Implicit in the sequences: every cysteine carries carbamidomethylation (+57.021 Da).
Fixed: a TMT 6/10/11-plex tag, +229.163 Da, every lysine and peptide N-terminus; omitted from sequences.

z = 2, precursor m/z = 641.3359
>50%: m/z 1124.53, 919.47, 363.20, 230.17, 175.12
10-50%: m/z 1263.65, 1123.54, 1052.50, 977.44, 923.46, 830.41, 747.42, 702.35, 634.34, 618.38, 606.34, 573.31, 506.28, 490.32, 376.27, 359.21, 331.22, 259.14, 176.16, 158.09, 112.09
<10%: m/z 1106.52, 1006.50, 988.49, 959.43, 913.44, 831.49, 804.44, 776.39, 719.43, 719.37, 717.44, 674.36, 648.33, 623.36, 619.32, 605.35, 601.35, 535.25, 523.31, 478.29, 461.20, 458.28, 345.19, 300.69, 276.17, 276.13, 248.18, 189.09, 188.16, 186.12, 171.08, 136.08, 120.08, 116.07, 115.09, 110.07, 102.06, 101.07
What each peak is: 175.12 is y1 +R, 276.17 is y2 +T, 363.20 is y3 +S, 535.25 is y5 +GD, 648.33 is y6 +L, 776.39 is y7 +Q, 923.46 is y8 +F, 359.21 is b1 +E, 506.28 is b2 +F, 634.34 is b3 +Q, 747.42 is b4 +L, 804.44 is b5 +G, 919.47 is b6 +D, 1006.50 is b7 +S, 158.09 is y1-NH3, 259.14 is y2-NH3, 345.19 is y3-H2O, 461.20 is y4-NH3, 988.49 is b7-H2O, 331.22 is a1, 478.29 is a2, 606.34 is a3, 719.43 is a4, 171.08 is internal ST-H2O, 189.09 is internal ST, 276.13 is internal FQ, 101.07 is Imm-Q, 102.06 is Imm-E, 112.09 is Imm-R-NH3, 120.08 is Imm-F, 230.17 is intact tag
Best match: EFQLGDSTR
Reliability: high, 99%
Modified residues: only the fixed ones
Precursor mass error: +0.7 ppm
Protein match: Uncharacterized protein (NEMVEDRAFT_v1g234118, A7RKI8)
Position in protein: 149-157
Protein's organism: Nematostella vectensis
Measured neutral mass: 1280.657 Da
Order not shown by the fragments: none

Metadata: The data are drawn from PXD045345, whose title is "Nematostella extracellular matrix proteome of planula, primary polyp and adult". Species sampled: Nematostella vectensis. Sample conditions: material: decellularized mesoglea (extracellular matrix). The proteins underwent trypsin digestion. Instrument | Q Exactive.